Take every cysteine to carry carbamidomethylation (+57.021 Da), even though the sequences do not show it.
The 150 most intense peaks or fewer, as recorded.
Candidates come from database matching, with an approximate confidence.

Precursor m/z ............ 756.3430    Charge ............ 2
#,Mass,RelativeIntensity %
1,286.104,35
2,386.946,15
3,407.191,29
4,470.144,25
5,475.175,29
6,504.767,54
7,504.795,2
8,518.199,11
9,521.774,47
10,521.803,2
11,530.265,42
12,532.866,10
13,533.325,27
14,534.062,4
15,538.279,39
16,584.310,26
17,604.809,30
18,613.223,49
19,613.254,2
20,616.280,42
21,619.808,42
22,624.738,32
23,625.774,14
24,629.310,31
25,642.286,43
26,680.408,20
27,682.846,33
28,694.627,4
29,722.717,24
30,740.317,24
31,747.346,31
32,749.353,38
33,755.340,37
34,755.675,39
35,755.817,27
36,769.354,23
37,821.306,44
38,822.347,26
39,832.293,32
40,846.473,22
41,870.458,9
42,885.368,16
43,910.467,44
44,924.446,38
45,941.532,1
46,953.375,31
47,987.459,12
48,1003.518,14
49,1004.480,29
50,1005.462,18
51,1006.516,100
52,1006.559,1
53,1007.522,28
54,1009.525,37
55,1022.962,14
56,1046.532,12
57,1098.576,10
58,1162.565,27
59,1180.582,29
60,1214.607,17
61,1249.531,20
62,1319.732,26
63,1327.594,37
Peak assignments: [(533.33, "y5"), (1006.52, "y9"), (1180.58, "y11 +SS"), (832.29, "b8"), (538.28, "y10-H2O++"), (1162.57, "y11-H2O"), (747.35, "parent-H2O++"), (1007.52, "y9 M+1")]
Candidate peptides:
1. DSESSPNDFSVSLK: good
Modified residues: none
Monoisotopic mass: 1510.6787 Da
Error: -4.8 ppm
Precursor neutral mass: 1510.671 Da

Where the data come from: organism=Mus musculus. Recorded for this sample: method: nanoLC-MS/MS, timsTOF Pro. Digestion enzyme: trypsin.